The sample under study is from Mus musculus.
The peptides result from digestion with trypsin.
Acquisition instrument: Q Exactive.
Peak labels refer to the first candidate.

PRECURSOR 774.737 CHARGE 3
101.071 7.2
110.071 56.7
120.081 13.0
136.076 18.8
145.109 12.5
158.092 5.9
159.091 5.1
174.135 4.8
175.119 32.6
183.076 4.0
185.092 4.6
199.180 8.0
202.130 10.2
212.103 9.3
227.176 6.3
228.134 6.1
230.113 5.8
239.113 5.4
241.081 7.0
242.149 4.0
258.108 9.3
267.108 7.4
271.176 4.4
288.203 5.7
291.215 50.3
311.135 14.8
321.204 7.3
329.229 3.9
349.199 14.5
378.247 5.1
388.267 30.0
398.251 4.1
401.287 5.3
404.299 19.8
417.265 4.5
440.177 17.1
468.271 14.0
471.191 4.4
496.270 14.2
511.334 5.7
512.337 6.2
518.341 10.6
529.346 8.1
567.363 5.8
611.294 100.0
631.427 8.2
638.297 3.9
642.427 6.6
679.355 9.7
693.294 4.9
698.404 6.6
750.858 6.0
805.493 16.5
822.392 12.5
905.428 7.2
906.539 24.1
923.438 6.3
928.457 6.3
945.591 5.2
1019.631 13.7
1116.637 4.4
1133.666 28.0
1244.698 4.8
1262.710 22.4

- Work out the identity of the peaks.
  175.119	y1 +R
288.203	y2 +L
401.287	y3 +L
529.346	y4 +Q
642.427	y5 +L
805.493	y6 +Y
906.539	y7 +T
1019.631	y8 +L
1133.666	y9 +N
1262.710	y10 +E
202.130	b1 +[iTRAQ4plex]-G
349.199	b2 +F
496.270	b3 +F
611.294	b4 +D
822.392	b6 +PN
923.438	b7 +T
158.092	y1-NH3
271.176	y2-NH3
511.334	y4-H2O
1116.637	y9-NH3
1244.698	y10-H2O
905.428	b7-H2O
174.135	a1
321.204	a2
468.271	a3
199.180	internal-LL-CO
212.103	internal-PN
227.176	internal-LL
228.134	internal-NL
239.113	internal-TH
242.149	internal-LQ
267.108	internal-HE
693.294	internal-PNTHEN
101.071	immonium Q
110.071	immonium H
120.081	immonium F
136.076	immonium Y
145.109	whole tag

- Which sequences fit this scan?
  [iTRAQ4plex]-GFFDPNTHENLTYLQLLR
Certainty: high, 99%
Competing matches: n/a

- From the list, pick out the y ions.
  y1, y2, y3, y4, y5, y6, y7, y8, y9 and y10.